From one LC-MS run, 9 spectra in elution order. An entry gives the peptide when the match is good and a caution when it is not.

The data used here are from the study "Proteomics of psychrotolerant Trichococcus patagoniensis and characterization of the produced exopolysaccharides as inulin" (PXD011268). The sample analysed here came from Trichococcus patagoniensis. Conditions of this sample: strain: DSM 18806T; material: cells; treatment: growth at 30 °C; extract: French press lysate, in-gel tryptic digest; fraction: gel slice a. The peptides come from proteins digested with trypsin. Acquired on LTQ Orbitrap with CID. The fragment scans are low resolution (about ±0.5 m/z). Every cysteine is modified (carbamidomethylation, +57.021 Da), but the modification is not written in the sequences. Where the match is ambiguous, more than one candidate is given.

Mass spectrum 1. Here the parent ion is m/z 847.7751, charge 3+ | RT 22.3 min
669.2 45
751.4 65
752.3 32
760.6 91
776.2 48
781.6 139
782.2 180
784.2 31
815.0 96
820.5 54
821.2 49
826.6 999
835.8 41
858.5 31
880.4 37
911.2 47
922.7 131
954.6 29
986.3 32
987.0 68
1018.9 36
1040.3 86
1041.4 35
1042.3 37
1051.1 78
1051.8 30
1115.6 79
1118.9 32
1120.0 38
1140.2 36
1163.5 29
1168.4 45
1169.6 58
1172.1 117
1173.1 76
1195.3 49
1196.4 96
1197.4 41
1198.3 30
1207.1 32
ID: VVLEEKKPMM[+15.9949]TAKEEISNYTGK (confidence 50%); or VVLEEKKPM[+15.9949]MTAKEEISNYTGK (confidence 50%)
Fragment assignments for the first candidate: 669.2 is y6, 782.2 is y7, 911.2 is y8, 1040.3 is y9, 1168.4 is y10, 922.7 is y16++, 1172.1 is y20++, 781.6 is y20+++, 826.6 is b7, 751.4 is b13++, 880.4 is b15++, 1118.9 is b19++, 1169.6 is b20++, 1041.4 is y9 isotope

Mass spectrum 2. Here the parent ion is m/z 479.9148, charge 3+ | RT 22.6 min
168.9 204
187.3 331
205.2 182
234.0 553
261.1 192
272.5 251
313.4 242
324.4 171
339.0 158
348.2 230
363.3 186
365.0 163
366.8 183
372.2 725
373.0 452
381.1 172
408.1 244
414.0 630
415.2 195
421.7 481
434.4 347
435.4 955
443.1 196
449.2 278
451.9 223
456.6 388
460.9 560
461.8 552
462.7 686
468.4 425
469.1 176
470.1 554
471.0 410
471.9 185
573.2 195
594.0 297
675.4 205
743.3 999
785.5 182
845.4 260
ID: EGGHHLNVNVFSK (confidence 95%)
Chemical formula: C63H96N20O19
Fragment assignments: 234.0 is y2, 460.9 is y8++, 451.9 is y8-H2O++, 168.9 is b2-H2O, 381.1 is y3 or b4, 594.0 is y5 or b11-H2O++

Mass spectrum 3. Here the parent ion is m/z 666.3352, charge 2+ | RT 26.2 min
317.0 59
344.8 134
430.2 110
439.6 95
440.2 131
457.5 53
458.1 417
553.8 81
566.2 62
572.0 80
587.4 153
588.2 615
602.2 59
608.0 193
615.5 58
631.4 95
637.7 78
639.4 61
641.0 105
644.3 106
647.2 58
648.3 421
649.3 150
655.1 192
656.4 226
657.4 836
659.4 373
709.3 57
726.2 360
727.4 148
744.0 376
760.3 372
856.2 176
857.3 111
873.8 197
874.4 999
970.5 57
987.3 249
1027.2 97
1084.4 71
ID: GTDAINTAPWGTK (confidence 99%)
Chemical formula: C58H90N16O20
Fragment assignments: 588.2 is y5, 659.4 is y6, 760.3 is y7, 874.4 is y8, 987.3 is y9, 587.4 is y11++, 637.7 is y12++, 344.8 is b4, 458.1 is b5, 572.0 is b6, 744.0 is b8, 1027.2 is b10, 1084.4 is b11, 970.5 is y9-NH3, 440.2 is b5-H2O, 655.1 is b7-H2O, 726.2 is b8-H2O, 317.0 is a4, 430.2 is a5, 657.4 is parent-H2O++, 727.4 is b8-H2O isotope

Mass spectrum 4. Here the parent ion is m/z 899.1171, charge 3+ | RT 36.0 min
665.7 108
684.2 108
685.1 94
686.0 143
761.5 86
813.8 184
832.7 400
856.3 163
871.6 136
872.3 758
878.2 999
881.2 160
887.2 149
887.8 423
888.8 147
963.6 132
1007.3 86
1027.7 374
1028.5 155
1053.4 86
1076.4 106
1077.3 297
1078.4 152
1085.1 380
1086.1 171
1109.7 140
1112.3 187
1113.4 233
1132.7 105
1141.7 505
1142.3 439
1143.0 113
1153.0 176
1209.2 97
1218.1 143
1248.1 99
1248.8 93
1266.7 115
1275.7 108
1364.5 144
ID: EAGGVLDM[+15.9949]DTKVVSSITSHSAGYLNK (confidence 90%)
Chemical formula: C114H187N31O42S
Fragment assignments: 1027.7 is y19++, 1085.1 is y20++, 1141.7 is y21++, 1248.1 is y24++, 832.7 is y24+++, 856.3 is y25+++, 1218.1 is b24++, 963.6 is b19-H2O++, 1209.2 is b24-H2O++

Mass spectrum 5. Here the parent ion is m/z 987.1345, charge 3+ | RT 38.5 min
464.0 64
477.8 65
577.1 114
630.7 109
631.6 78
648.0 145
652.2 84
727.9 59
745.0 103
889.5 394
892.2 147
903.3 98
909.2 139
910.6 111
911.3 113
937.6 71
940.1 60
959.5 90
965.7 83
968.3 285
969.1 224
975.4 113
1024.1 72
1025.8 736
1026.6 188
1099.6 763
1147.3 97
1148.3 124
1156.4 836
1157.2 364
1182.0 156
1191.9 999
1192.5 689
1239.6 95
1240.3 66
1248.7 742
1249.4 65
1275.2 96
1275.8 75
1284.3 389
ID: NDYALANFDGTPTFEYADPNRAINNR (confidence 90%)
Chemical formula: C129H187N37O44
Fragment assignments: 477.8 is y8++, 652.2 is y11++, 889.5 is y15++, 940.1 is y16++, 968.3 is y17++, 1025.8 is y18++, 1099.6 is y19++, 1156.4 is y20++, 1191.9 is y21++, 1248.7 is y22++, 1284.3 is y23++, 464.0 is b4, 577.1 is b5, 648.0 is b6, 909.2 is b8, 1024.1 is b9, 910.6 is b16++, 959.5 is y17-H2O++, 1147.3 is y20-H2O++, 1239.6 is y22-H2O++, 1275.2 is y23-H2O++, 892.2 is b8-NH3

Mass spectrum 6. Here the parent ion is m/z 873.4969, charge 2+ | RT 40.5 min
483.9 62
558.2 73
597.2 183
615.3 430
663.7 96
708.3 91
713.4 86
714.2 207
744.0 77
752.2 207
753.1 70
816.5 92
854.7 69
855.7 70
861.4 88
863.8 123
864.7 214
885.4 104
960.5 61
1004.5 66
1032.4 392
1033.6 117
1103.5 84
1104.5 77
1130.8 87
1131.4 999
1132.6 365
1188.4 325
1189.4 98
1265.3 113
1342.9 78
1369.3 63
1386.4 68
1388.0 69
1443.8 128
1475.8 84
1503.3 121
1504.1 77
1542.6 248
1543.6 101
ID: NRPIGSFLFVGPTGVGK (confidence 99%)
Chemical formula: C81H128N22O21
Fragment assignments: 558.2 is y6, 615.3 is y7, 714.2 is y8, 861.4 is y9, 1265.3 is y13, 1475.8 is y15, 816.5 is y16++, 885.4 is b8, 1032.4 is b9, 1131.4 is b10, 1188.4 is b11, 1386.4 is b13, 1443.8 is b14, 1542.6 is b15, 1004.5 is a9, 597.2 is a6 or y7-H2O, 1103.5 is y11-H2O or a10, 864.7 is parent-H2O++, 1033.6 is b9 isotope, 1132.6 is b10 isotope, 1189.4 is b11 isotope, 1543.6 is b15 isotope

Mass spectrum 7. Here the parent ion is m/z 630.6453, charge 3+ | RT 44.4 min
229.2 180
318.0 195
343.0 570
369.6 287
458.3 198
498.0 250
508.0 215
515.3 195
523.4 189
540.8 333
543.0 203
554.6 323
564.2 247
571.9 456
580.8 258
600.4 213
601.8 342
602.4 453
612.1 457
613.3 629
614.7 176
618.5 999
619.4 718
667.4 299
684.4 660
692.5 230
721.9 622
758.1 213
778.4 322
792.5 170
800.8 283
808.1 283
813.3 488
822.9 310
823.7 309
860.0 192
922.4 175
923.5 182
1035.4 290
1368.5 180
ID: FVEFFGPGLSSM[+15.9949]TLADR (confidence 60%)
Fragment assignments: 684.4 is y13++, 758.1 is y14++, 523.4 is b4, 498.0 is b9++, 800.8 is b15++, 229.2 is b2-H2O

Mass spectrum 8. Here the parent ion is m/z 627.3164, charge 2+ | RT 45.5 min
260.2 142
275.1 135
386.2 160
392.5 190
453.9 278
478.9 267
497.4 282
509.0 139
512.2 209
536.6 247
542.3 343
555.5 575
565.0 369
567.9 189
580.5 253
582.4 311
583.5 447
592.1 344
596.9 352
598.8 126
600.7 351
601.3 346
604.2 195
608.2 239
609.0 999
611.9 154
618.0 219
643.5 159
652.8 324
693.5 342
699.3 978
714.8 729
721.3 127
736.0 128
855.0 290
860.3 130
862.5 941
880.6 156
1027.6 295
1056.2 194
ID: KDWGLVYPFE (confidence 90%)
Chemical formula: C62H84N12O16
Fragment assignments: 392.5 is y3, 555.5 is y4, 600.7 is b5, 699.3 is b6, 862.5 is b7, 582.4 is b5-H2O

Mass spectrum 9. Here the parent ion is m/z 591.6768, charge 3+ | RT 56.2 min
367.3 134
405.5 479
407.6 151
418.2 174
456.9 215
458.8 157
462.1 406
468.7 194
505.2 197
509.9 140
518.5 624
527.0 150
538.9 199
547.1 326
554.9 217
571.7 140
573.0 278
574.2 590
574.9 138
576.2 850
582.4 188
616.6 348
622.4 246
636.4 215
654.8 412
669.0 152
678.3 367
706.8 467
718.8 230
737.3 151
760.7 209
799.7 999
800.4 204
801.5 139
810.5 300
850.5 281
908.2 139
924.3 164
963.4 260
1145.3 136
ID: SKTPVAIIILDGFGWR (confidence 99%)
Chemical formula: C84H133N21O21
Fragment assignments: 418.2 is y3, 622.4 is y5, 737.3 is y6, 850.5 is y7, 963.4 is y8, 538.9 is y9++, 810.5 is b8, 405.5 is b8++, 462.1 is b9++, 576.2 is b11++, 678.3 is b13++, 706.8 is b14++, 800.4 is b15++, 509.9 is b10-H2O++